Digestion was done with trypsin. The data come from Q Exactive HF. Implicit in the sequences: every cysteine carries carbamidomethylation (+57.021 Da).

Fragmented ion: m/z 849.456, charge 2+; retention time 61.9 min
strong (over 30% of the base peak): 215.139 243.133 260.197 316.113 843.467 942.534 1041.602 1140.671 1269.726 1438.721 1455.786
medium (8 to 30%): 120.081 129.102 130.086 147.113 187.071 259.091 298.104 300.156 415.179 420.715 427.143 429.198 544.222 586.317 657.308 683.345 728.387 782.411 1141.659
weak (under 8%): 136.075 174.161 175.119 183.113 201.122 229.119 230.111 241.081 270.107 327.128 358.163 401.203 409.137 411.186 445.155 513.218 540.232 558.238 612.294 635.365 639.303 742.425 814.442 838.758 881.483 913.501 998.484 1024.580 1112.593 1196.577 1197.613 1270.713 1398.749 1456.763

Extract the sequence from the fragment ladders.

The precursor at m/z 849.456, charge 2+, has a neutral mass of 1696.897 Da.

We read the y series from the C-terminus, starting from water plus a proton (19.018):
y1 147.113: +128.095 = K
y2 260.197: +113.084 = L/I
y ion 586.317: +326.120 = maybe Y + Y
y ion 742.425: +156.108 = R
y ion 843.467: +101.042 = T
y ion 942.534: +99.067 = V
y ion 1041.602: +99.068 = V
y ion 1140.671: +99.069 = V
y ion 1269.726: +129.055 = E
y ion 1398.749: +129.023 = E
y ion 1455.786: +57.037 = G
From the end of the y ladder to the whole peptide (MH+): 242.12 = a gap that could be E + L/I, or K + N, or N + Q

b series, reading in from the N-terminus, initial value a proton (1.007):
b2 243.133: +242.126 = a gap that could be E + L/I, or K + N
b3 300.156: +57.023 = G
b4 429.198: +129.042 = E
b5 558.238: +129.040 = E
b6 657.308: +99.070 = V
b ion 1112.593: +455.285 = residues left unassigned
b ion 1438.721: +326.128 = maybe Y + Y
MH+ minus water minus the last b ion: 241.17 = a gap that could be K + L/I

Partial sequence: [242.126 Da]GEEVVVTR[326.128 Da]LK. I and L are not distinguished.

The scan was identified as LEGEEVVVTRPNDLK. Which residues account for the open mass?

242.126: LE, 242.127 by calculation
326.128: PND, 326.123 by calculation
Peptide mass: 1696.900 Da (calculated).

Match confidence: 0.99
Annotation:
| m/z | ion |
|---|---|
| 129.10 | y_1-H2O |
| 130.09 | y_1-NH3 |
| 147.11 | y_1 |
| 183.11 | internal VT-H2O |
| 187.07 | internal EG |
| 201.12 | internal VT |
| 215.14 | a_2 |
| 229.12 | internal EV |
| 241.08 | internal EE-H2O |
| 243.13 | b_2 |
| 259.09 | internal EE |
| 260.20 | y_2 |
| 298.10 | internal EGE-H2O |
| 300.16 | b_3 |
| 316.11 | internal EGE |
| 327.13 | internal PND |
| 358.16 | internal EEV |
| 401.20 | a_4 |
| 411.19 | b_4-H2O |
| 415.18 | internal GEEV |
| 429.20 | b_4 |
| 445.16 | internal EGEE |
| 540.23 | b_5-H2O |
| 558.24 | b_5 |
| 586.32 | y_5 |
| 635.37 | y_11++ |
| 639.30 | b_6-H2O |
| 657.31 | b_6 |
| 728.39 | y_13++ |
| 742.43 | y_6 |
| 843.47 | y_7 |
| 942.53 | y_8 |
| 1024.58 | y_9-NH3 |
| 1041.60 | y_9 |
| 1112.59 | b_10 |
| 1140.67 | y_10 |
| 1141.66 | y_10 13C |
| 1269.73 | y_11 |
| 1270.71 | y_11 13C |
| 1398.75 | y_12 |
| 1438.72 | b_13 |
| 1455.79 | y_13 |